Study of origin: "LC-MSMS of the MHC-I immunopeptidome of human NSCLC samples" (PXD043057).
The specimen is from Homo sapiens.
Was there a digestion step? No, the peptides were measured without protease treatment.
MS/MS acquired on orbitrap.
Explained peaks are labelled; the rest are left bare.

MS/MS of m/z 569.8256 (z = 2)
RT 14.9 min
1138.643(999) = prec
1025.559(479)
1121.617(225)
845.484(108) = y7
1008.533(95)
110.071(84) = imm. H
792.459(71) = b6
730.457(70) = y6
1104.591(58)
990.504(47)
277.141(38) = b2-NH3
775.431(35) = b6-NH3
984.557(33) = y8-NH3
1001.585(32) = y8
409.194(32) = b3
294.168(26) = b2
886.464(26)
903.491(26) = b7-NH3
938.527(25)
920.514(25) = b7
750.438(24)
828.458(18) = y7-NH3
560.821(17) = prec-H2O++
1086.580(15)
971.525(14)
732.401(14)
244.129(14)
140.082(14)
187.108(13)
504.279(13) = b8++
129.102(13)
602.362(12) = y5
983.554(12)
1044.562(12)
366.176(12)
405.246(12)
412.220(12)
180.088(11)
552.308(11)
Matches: {"HRDKVRQSL": 0.99}
PTMs: none; Calculated mass: 1137.6367 Da; Intensity explained: 59%; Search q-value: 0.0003; Source protein: WD repeat-containing protein 46 (WDR46, O15213); Position in protein: 577-585; Protein's organism: Homo sapiens; Observed mass: 1137.637 Da